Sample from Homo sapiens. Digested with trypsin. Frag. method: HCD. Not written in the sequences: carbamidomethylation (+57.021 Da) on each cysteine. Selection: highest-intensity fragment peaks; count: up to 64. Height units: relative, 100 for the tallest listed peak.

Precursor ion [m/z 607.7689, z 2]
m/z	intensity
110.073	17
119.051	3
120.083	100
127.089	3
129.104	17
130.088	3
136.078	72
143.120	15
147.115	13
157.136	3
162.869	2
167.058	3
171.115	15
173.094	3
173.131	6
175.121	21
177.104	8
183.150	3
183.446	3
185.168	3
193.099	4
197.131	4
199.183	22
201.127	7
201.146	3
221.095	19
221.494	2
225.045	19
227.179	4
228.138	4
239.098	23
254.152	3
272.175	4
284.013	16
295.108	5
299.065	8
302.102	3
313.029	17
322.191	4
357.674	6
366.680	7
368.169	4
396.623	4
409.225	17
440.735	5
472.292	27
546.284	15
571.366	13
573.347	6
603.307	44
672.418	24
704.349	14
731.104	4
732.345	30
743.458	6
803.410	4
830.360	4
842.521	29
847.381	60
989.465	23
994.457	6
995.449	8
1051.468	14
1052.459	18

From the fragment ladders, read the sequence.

With m/z 607.7689 and charge 2+, the precursor has a neutral mass of 1213.523 Da.

y ions read from the C-terminal end; the starting point is water plus a proton (19.018):
y1 175.121: +156.103 = R
y2 322.191: +147.070 = F
y3 409.225: +87.034 = S
y4 546.284: +137.059 = H
y5 603.307: +57.023 = G
y6 732.345: +129.038 = E
y7 847.381: +115.036 = maybe D
y8 994.457: +147.076 = F
y9 1051.468: +57.011 = G
Remainder from the last y ion to MH+: 163.06 = Y

Take a proton (1.007) as the start and read the b series from the N-terminus:
b2 221.095: +220.088 = a gap that could be G + Y
b3 368.169: +147.074 = F

Partial sequence: YGF[115.036 Da]EGHSFR.

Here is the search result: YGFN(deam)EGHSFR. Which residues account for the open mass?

Gap 115.036 -> N(deam) (115.027)
The whole peptide comes to 1213.515 Da, against 1213.523 measured.

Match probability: 0.99
Peak identities: imm(H) 110.073; imm(F) 120.083; imm(Y) 136.078; y1 175.121; a2 193.099; b2 221.095; int. N(deam)EG 302.102; y2 322.191; y6-H2O^2+ 357.674; y6^2+ 366.680; b3 368.169; y3 409.225; y4 546.284; y5 603.307; y6 732.345; y7-NH3 830.360; y7 847.381; y8 994.457; y9 1051.468